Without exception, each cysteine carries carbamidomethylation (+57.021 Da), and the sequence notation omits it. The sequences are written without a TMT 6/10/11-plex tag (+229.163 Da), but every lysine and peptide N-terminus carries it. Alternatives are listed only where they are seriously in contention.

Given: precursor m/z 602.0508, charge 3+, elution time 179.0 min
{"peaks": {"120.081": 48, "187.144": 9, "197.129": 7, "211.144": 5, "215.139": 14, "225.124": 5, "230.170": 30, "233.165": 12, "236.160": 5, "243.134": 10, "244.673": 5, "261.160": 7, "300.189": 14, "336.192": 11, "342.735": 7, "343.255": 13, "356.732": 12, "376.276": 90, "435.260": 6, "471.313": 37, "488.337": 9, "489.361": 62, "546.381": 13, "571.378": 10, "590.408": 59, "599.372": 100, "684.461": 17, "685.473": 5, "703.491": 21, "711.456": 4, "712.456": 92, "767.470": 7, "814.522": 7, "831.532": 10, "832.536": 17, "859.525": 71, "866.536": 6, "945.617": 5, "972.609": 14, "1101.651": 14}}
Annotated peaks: 376.276: y1 +K, 489.361: y2 +L, 590.408: y3 +T, 703.491: y4 +L, 832.536: y5 +E, 945.617: y6 +I, 343.255: b1 +L, 471.313: b2 +Q, 599.372: b3 +Q, 712.456: b4 +L, 859.525: b5 +F, 972.609: b6 +I, 1101.651: b7 +E, 814.522: y5-18, 571.378: a3, 684.461: a4, 831.532: a5, 187.144: internal LT-28, 197.129: internal LT-18, 215.139: internal LT, 225.124: internal IE-18, 233.165: internal LF-28, 243.134: internal IE, 261.160: internal LF, 120.081: immonium F, 230.170: whole tag
Suggested sequence: LQQLFIELTLK
Assignment confidence: 0.60
Next best: LQQIFIELTLK, probability 0.40
The sequence fits with Ile and with Leu.
Precursor neutral mass: 1803.131 Da

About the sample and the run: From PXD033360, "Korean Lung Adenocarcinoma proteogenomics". Taxon: Homo sapiens. The protein sample was treated with trypsin for digestion. Instrument used: Q Exactive. Fragmentation used: HCD.